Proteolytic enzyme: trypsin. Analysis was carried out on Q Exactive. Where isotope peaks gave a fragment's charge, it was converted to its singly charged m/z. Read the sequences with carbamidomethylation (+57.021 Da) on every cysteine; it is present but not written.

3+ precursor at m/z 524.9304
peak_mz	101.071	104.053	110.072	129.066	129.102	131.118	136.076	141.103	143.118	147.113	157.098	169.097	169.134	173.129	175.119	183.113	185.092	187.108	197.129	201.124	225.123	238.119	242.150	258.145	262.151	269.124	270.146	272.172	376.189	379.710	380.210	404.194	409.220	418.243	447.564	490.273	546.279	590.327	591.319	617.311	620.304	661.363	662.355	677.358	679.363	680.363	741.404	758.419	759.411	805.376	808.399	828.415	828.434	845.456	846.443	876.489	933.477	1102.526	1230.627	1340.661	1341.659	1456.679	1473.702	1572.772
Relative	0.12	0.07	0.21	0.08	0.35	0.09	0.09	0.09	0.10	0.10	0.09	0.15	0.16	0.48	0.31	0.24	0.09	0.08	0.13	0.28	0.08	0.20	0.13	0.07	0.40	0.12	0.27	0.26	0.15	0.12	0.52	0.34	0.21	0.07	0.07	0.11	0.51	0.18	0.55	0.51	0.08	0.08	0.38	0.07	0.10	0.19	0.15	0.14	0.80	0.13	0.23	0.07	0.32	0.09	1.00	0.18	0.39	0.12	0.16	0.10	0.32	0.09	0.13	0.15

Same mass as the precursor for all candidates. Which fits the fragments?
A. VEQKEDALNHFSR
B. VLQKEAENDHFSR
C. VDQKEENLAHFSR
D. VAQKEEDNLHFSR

Select C (VDQKEENLAHFSR).

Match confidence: 99%
Annotated peaks: 546.279 (y4) | 617.311 (y5) | 262.151 (y2) | 1341.659 (y11-NH3) | 175.119 (y1) | 110.072 (Imm-H) | 409.220 (y3) | 1230.627 (y10) | 1572.772 (precursor) | 1473.702 (y12) | 1102.526 (y9) | 101.071 (Imm-Q) | 1340.661 (y11-H2O) | 1456.679 (y12-NH3) | 187.108 (a2)